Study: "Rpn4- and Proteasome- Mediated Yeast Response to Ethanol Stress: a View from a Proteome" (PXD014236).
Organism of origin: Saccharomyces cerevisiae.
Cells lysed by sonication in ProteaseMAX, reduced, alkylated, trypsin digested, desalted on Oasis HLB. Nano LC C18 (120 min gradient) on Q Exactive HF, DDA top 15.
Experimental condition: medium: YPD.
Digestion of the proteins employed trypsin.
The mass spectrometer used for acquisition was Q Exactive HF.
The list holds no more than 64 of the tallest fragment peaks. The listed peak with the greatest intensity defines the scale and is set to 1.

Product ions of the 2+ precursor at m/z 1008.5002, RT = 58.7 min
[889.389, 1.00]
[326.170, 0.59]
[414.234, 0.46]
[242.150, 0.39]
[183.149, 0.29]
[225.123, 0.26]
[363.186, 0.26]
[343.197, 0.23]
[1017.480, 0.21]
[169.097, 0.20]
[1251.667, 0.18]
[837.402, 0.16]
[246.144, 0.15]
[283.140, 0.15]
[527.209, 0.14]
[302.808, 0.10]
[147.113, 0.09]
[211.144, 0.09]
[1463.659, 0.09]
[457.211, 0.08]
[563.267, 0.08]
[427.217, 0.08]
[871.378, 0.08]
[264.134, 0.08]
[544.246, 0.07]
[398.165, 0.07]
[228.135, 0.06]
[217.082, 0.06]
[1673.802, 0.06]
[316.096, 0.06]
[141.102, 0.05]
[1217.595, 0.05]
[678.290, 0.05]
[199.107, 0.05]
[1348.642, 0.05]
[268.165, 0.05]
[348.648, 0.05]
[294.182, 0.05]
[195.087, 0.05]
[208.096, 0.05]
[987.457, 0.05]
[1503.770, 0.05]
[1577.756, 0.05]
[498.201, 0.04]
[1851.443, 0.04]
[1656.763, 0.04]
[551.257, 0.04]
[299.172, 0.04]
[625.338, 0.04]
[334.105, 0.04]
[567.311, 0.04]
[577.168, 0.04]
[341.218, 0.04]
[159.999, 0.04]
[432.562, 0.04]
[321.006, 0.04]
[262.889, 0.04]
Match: LQTPIDMSLKPNDAESEK, probability 99%
Modifications: none; Precursor error: -1.1 ppm; Intensity explained: 68%; Bond coverage: 11 of 17; Source protein: Pyruvate decarboxylase isozyme 1 (PDC1, P06169); Position in protein: 181-198; Cleavage: one end was not made by the enzyme; Residues whose order the peaks leave open: L1-Q2, P4-I5, S8-L9, P11-N12, A14-E15, S16-E17
Annotated peaks:
[889.389, 1.00] = y8+
[326.170, 0.59] = b3-NH3+
[414.234, 0.46] = unknown
[242.150, 0.39] = b2+
[183.149, 0.29] = internal PI-CO
[225.123, 0.26] = b2-NH3+
[363.186, 0.26] = y3+
[343.197, 0.23] = b3+
[1017.480, 0.21] = y9+
[169.097, 0.20] = unknown
[1251.667, 0.18] = unknown
[837.402, 0.16] = y15++
[246.144, 0.15] = unknown
[283.140, 0.15] = unknown
[527.209, 0.14] = internal PNDAE
[302.808, 0.10] = unknown
[147.113, 0.09] = y1+
[211.144, 0.09] = internal PI
[1463.659, 0.09] = y13+
[457.211, 0.08] = internal PIDM
[563.267, 0.08] = y5+
[427.217, 0.08] = internal TPID
[871.378, 0.08] = y8-H2O+
[264.134, 0.08] = unknown
[544.246, 0.07] = internal PIDMS
[398.165, 0.07] = internal PNDA
[228.135, 0.06] = unknown
[217.082, 0.06] = internal ES
[1673.802, 0.06] = y15+
[316.096, 0.06] = internal DMS-H2O
[141.102, 0.05] = unknown
[1217.595, 0.05] = y11+
[678.290, 0.05] = y6+
[199.107, 0.05] = internal TP
[1348.642, 0.05] = y12+
[268.165, 0.05] = unknown
[348.648, 0.05] = unknown
[294.182, 0.05] = unknown
[195.087, 0.05] = unknown
[208.096, 0.05] = unknown
[987.457, 0.05] = unknown
[1503.770, 0.05] = unknown
[1577.756, 0.05] = unknown
[498.201, 0.04] = unknown
[1851.443, 0.04] = unknown
[1656.763, 0.04] = y15-NH3+
[551.257, 0.04] = unknown
[299.172, 0.04] = unknown
[625.338, 0.04] = unknown
[334.105, 0.04] = internal DMS
[567.311, 0.04] = unknown
[577.168, 0.04] = unknown
[341.218, 0.04] = unknown
[159.999, 0.04] = unknown
[432.562, 0.04] = unknown
[321.006, 0.04] = unknown
[262.889, 0.04] = unknown